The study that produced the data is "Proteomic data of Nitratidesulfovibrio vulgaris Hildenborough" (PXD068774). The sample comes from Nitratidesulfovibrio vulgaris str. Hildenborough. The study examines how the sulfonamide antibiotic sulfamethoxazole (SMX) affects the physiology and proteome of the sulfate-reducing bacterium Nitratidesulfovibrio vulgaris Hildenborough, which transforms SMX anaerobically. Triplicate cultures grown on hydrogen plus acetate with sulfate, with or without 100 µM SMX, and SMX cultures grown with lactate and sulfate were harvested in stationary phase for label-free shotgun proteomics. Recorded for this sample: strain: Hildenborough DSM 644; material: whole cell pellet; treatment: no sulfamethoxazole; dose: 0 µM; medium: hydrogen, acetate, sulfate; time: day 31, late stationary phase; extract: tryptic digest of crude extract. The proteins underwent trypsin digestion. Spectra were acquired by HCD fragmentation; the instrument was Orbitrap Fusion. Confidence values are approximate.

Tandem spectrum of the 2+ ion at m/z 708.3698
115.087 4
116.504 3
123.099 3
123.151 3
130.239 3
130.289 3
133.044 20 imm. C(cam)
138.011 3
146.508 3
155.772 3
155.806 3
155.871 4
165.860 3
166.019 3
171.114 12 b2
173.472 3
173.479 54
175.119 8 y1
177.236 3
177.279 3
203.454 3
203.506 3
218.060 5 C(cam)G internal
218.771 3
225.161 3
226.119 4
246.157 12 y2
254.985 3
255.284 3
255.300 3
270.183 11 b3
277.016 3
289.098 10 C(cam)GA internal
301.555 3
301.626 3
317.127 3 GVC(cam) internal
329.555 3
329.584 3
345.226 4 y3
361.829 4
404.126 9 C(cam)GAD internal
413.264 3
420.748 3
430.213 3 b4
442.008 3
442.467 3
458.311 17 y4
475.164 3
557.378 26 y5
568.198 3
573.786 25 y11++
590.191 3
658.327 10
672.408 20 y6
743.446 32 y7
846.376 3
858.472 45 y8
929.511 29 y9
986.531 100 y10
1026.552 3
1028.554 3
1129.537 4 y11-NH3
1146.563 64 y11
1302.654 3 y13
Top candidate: LGVC(cam)GADADVIVAR 99%
Modifications: carbamidomethylation on C4
Formula: C59H102N18O20S
Precursor mass error: +0.8 ppm
Share of listed intensity explained: 71%
Bond coverage: 13 of 13
Protein: Carbon monoxide dehydrogenase (cooS, Q72A99)
Location: 71-84
Organism: Nitratidesulfovibrio vulgaris
Observed mass: 1414.725 Da